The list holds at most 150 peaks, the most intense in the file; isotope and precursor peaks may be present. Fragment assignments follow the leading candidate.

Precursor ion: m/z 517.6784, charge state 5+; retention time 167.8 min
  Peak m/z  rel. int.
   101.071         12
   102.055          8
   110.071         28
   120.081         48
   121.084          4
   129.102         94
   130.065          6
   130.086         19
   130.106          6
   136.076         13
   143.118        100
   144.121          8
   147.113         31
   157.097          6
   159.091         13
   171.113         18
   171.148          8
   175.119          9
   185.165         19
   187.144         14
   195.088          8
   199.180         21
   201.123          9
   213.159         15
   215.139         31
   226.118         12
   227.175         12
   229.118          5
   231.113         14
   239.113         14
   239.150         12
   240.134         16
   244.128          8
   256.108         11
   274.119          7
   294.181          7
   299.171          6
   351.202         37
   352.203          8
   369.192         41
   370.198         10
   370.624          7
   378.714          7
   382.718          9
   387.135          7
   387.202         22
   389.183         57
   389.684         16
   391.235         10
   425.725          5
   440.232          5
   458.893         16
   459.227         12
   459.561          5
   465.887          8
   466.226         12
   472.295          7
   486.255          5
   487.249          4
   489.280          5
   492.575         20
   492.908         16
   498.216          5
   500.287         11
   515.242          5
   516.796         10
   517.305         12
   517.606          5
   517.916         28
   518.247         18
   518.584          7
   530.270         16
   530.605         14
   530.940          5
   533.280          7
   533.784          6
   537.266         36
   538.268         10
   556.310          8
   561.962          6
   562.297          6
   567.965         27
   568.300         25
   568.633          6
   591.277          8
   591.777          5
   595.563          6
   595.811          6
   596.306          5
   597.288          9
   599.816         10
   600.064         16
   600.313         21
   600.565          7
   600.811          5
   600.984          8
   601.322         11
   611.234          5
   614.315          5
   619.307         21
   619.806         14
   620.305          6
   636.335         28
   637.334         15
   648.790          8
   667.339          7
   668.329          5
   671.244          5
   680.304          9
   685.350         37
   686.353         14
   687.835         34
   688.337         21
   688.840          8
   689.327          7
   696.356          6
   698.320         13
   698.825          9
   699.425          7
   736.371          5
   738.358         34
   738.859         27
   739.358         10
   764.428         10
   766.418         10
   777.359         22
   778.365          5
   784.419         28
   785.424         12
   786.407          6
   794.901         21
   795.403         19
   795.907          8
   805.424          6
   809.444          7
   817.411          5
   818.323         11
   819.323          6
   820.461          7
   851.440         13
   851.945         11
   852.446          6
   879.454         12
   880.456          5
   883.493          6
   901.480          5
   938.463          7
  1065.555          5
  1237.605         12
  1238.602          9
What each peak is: 147.113 -> y1 +K, 294.181 -> y2 +F, 351.202 -> y3 +G, 466.226 -> y4 +D, 537.266 -> y5 +A, 636.335 -> y6 +V, 764.428 -> y7 +K, 382.718 -> y7^2, 879.454 -> y8 +D, 440.232 -> y8^2, 1065.555 -> y10 +SV, 533.280 -> y10^2, 1237.605 -> y12 +GD, 619.307 -> y12^2, 687.835 -> y13^2 +H, 458.893 -> y13^3, 738.358 -> y14^2 +T, 492.575 -> y14^3, 794.901 -> y15^2 +L, 530.270 -> y15^3, 851.440 -> y16^2 +L, 567.965 -> y16^3, 600.984 -> y17^3 +V, 805.424 -> y22^3, 171.113 -> b2 +GL, 299.171 -> b3 +Q, 556.310 -> b5 +KE, 685.350 -> b6 +E, 784.419 -> b7 +V, 883.493 -> b8 +V, 129.102 -> y1-18, 130.086 -> y1-17, 667.339 -> b6-18, 668.329 -> b6-17, 143.118 -> a2, 185.165 -> int VL-28, 187.144 -> int LT-28, 195.088 -> int HG, 199.180 -> int LL-28, 201.123 -> int EV-28, 213.159 -> int VL, 215.139 -> int LT, 227.175 -> int LL, 229.118 -> int EV, 239.113 -> int TH, 244.128 -> int DK, 486.255 -> int KEEV, 515.242 -> int QKEE, 101.071 -> imm. Q, 102.055 -> imm. E, 110.071 -> imm. H, 120.081 -> imm. F, 121.084 -> imm. F isotope, 130.106 -> y1-18 isotope, 144.121 -> a2 isotope, 352.203 -> y3 isotope, 459.227 -> y13^3 isotope, 459.561 -> y13^3 2nd isotope, 492.908 -> y14^3 isotope, 530.605 -> y15^3 isotope, 530.940 -> y15^3 2nd isotope, 533.784 -> y10^2 isotope, 538.268 -> y5 isotope, 568.300 -> y16^3 isotope, 568.633 -> y16^3 2nd isotope, 601.322 -> y17^3 isotope, 619.806 -> y12^2 isotope, 620.305 -> y12^2 2nd isotope, 637.334 -> y6 isotope, 686.353 -> b6 isotope, 688.337 -> y13^2 isotope, 688.840 -> y13^2 2nd isotope, 738.859 -> y14^2 isotope, 739.358 -> y14^2 2nd isotope, 785.424 -> b7 isotope, 795.403 -> y15^2 isotope, 795.907 -> y15^2 2nd isotope, 851.945 -> y16^2 isotope, 852.446 -> y16^2 2nd isotope, 880.456 -> y8 isotope, 1238.602 -> y12 isotope
Putative IDs: {"GLQKEEVVLLTHGDSVDKVADGFK": "99%"}
Error: +0.5 ppm
Measured neutral mass: 2583.356 Da

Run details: In terms of species, the sample is from Homo sapiens. Experimental condition: material: cell line; strain: OVCA433. Protein cleavage by trypsin. Fragment ions were generated by HCD.